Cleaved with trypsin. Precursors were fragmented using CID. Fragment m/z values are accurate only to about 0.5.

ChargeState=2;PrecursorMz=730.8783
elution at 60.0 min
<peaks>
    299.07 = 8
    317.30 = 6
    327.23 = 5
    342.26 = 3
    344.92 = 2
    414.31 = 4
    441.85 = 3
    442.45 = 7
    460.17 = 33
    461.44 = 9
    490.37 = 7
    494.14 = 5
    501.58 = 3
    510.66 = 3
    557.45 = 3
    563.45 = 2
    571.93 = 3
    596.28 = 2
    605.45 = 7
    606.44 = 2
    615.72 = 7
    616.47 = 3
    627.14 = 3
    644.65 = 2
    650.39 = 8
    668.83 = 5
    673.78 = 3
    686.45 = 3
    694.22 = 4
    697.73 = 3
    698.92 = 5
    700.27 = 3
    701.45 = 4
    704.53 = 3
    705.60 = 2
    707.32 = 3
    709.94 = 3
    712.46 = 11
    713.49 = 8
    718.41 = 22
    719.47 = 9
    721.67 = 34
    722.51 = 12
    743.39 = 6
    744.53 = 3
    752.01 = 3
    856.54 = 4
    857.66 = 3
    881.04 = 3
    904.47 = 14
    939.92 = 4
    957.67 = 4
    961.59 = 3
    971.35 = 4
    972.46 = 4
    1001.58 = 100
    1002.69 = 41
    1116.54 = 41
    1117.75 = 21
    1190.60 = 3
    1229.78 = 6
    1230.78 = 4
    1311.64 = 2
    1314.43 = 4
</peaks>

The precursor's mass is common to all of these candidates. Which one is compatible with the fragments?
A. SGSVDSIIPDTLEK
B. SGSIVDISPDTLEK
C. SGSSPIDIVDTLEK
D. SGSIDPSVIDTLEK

Candidate D. Ion types: b and y; matched: 7 for A, 9 for B, 10 for C and 17 for D.

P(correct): 99%
Peaks accounted for: y4 490.37 | y5 605.45 | y6 718.41 | y8 904.47 | y9 1001.58 | y10 1116.54 | y11 1229.78 | b5 460.17 | b6 557.45 | b8 743.39 | b9 856.54 | b10 971.35 | y6-NH3 701.45 | b4-H2O 327.23 | a4 317.30 | precursor-H2O²⁺ 721.67 | y5 iso1 606.44 | y6 iso1 719.47 | b8 iso1 744.53 | y9 iso1 1002.69 | y11 iso1 1230.78